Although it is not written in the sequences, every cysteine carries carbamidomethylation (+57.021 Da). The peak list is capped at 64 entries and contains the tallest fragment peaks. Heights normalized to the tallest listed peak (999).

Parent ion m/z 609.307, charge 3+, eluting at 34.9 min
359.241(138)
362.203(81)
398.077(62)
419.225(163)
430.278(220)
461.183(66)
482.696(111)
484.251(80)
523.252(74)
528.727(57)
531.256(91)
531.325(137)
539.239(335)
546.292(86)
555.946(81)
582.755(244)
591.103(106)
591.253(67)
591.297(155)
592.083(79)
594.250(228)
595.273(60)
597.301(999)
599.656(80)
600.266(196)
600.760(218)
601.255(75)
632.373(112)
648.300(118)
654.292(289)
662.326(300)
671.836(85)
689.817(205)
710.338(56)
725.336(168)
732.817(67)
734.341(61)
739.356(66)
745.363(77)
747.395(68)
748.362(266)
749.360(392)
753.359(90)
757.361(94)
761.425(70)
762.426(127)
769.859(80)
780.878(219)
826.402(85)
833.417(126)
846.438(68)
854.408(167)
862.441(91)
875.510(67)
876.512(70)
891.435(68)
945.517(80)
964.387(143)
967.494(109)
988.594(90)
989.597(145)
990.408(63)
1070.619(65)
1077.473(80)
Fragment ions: [(748.36, "y14-H2O 2+"), (430.28, "y4"), (359.24, "y3"), (531.33, "y5"), (833.42, "y16-H2O 2+"), (632.37, "y6"), (757.36, "y14 2+"), (671.84, "y12 2+"), (484.25, "b6"), (747.40, "y7"), (891.44, "b9")]
Candidates, best first:
1. AAGIGNPYFSTDTTAALR, probability 90%
Mods: none
Theoretical neutral mass: 1824.9006 Da
Matched intensity: 16%
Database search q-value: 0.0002
Source protein: Uridylate kinase (pyrH, P65935)
Position in protein: 133-150
Organism: Staphylococcus aureus
Peptide ends: one end was not made by the enzyme

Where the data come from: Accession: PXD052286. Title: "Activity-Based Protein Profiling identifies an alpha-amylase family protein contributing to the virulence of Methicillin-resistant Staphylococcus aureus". The specimen is from Staphylococcus aureus. Experimental condition: strain: USA300 JE2; material: cells; medium: tryptic soy agar with 100 mM MgCl2; time: 24 h growth; extract: streptavidin enrichment of probe-labelled proteins. The proteins had been digested by trypsin. Fragmentation: CID; instrument: LTQ Orbitrap.